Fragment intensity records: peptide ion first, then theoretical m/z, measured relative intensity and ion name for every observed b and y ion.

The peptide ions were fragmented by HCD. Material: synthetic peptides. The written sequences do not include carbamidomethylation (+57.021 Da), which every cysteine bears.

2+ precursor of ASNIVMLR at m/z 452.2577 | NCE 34
159.076[14] b2
175.119[63] y1
259.660[1] y4(2+)
273.119[14] b3
288.203[12] y2
386.203[1] b4
419.243[42] y3
518.312[100] y4
631.396[30] y5
745.439[28] y6
832.471[6] y7

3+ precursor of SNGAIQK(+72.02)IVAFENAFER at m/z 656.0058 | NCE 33
175.119[30] y1
202.082[15] b2
226.119[4] y3(2+)
259.104[12] b3
304.162[10] y2
330.141[16] b4
386.203[20] b7(2+)
442.745[4] b8(2+)
443.225[13] b5
451.230[15] y3
456.714[4] y7(2+)
522.267[19] y4
571.283[9] b6
636.310[60] y5
765.353[49] y6
771.400[29] b7
884.484[18] b8
912.421[71] y7
983.458[100] y8
1054.589[4] b10
1082.526[62] y9
1195.611[12] y10
1395.727[4] y11

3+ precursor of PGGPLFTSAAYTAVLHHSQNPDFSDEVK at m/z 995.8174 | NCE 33
147.113[35] y1
155.081[39] b2
212.103[47] b3
246.181[23] y2
309.156[20] b4
422.240[46] b5
569.308[32] b6
577.283[24] y5
701.815[26] y12(2+)
724.351[37] y6
828.425[16] b9
899.462[18] b10
936.431[60] y8
1025.511[24] b20(2+)
1050.474[22] y9
1079.514[29] y19(2+)
1115.032[14] y20(2+)
1158.548[43] y21(2+)
1209.072[100] y22(2+)
1265.564[41] y11
1282.606[45] y23(2+)
1306.114[22] b25(2+)
1402.623[39] y12
1539.682[28] y13

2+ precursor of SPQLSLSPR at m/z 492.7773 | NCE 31
175.119[26] y1
185.092[39] b2
236.648[1] y4(2+)
280.164[1] y5(2+)
313.151[27] b3
359.204[20] y3
426.235[13] b4
449.261[51] y8(2+)
472.288[26] y4
513.267[1] b5
559.320[100] y5
626.351[1] b6
672.404[89] y6
800.462[33] y7
897.515[1] y8

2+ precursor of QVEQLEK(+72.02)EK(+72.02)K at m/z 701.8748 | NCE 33
147.113[100] y1
228.134[40] b2
347.229[35] y2
357.177[17] b3
476.271[15] y3
676.388[21] y4
805.430[30] y5
918.514[12] y6

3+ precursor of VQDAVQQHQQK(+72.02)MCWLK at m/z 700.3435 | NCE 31
147.113[40] y1
228.134[100] b2
260.197[24] y2
343.161[29] b3
414.198[26] b4
446.276[20] y3
513.267[2] b5
597.294[6] y8(2+)
737.347[2] y5
747.362[2] b12(2+)
827.377[1] b13(2+)
906.443[3] b8
937.463[4] y6
1034.501[2] b9
1065.522[1] y7
1193.581[4] y8
1362.676[1] b11
1653.747[3] b13

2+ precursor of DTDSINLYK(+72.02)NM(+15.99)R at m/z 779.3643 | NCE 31
175.119[44] y1
217.082[69] b2
322.154[7] y2
332.109[17] b3
419.141[62] b4
436.197[44] y3
532.225[5] b5
636.313[66] y4
646.268[27] b6
759.352[11] b7
799.377[67] y5
912.461[45] y6
922.415[1] b8
1026.504[100] y7
1122.531[3] b9
1139.588[9] y8
1226.620[5] y9
1341.647[5] y10

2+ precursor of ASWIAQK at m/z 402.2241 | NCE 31
147.113[52] y1
275.171[26] y2
323.190[20] y5(2+)
345.156[10] b3
346.208[98] y3
366.706[3] y6(2+)
458.240[4] b4
459.293[97] y4
529.277[3] b5
645.372[100] y5
657.336[3] b6
732.404[47] y6